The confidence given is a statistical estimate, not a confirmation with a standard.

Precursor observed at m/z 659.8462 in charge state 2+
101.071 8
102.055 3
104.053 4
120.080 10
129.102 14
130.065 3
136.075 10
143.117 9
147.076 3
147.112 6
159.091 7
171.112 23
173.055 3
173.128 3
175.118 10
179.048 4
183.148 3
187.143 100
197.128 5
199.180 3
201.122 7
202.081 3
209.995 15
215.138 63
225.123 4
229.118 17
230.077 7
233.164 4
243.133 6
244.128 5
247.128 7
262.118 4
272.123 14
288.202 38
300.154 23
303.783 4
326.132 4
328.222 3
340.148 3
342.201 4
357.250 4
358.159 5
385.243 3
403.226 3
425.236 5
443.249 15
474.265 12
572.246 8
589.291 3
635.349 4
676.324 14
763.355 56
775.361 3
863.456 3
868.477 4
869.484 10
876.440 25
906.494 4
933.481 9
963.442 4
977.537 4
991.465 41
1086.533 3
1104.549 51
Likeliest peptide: TILDISSDADLR - confident
Molecular formula: C55H95N15O22; Precursor mass error: +0.2 ppm; Protein: SH3 domain-binding glutamic acid-rich-like protein (LOC116303176, A0A6P8INB4); Location: 37-48; Observed mass: 1317.678 Da; Residues the ladder does not order: T1-I2
Matched peaks: {"y1+": 175.12, "y2+": 288.20, "y3+": 403.23, "y4+": 474.27, "y5+": 589.29, "y6+": 676.32, "y7+": 763.36, "y8+": 876.44, "y9+": 991.47, "y10+": 1104.55, "b2+": 215.14, "b3+": 328.22, "b4+": 443.25, "y10-H2O+": 1086.53, "b2-H2O+": 197.13, "b4-H2O+": 425.24, "a2+": 187.14, "internal-IS-CO": 173.13, "internal-IS": 201.12, "internal-LD": 229.12, "internal-ADL": 300.15, "internal-ILD": 342.20}

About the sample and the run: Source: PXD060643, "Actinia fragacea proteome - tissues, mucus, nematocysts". The sample comes from Actinia fragacea. Sample details: extract: SDT buffer protein extract, trypsin digest. Proteins were digested with trypsin. Mass spectrometer: Q Exactive HF. Fragmentation method: HCD.